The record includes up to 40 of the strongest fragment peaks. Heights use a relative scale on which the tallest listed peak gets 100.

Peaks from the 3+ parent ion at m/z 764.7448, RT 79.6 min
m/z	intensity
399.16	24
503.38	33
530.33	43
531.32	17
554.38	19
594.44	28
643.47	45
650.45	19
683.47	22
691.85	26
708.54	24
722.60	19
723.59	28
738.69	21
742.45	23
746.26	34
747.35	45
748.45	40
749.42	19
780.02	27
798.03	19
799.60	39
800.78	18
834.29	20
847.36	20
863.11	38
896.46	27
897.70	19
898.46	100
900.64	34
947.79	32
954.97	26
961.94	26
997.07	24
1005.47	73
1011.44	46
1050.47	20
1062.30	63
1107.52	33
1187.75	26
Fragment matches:
* 898.46 = y19^2+
* 1005.47 = y21^2+
* 643.47 = y6
* 747.35 = b16^2+ or y16^2+
* 530.33 = y5
* 799.60 = y8
* 900.64 = y9
* 947.79 = y20^2+
* 399.16 = b4
* 742.45 = y7
* 738.69 = y16-18^2+ or b16-18^2+
* 798.03 = y17^2+
* 800.78 = y8 iso1
* 531.32 = y5 iso1
Best match: AVLDVAETGTEAAAATGVIGGIRK with a sodium ion in place of a proton (+21.982 Da) (unlocalised)
P(correct): 40%
Also possible: -
Measured neutral mass: 2291.213 Da

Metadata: Source species: Mus musculus. Proteolysis: trypsin. The fragmentation method was CID, and the measurements were made on LTQ Orbitrap Elite. Low-resolution MS/MS; allow 0.5 m/z on fragment masses.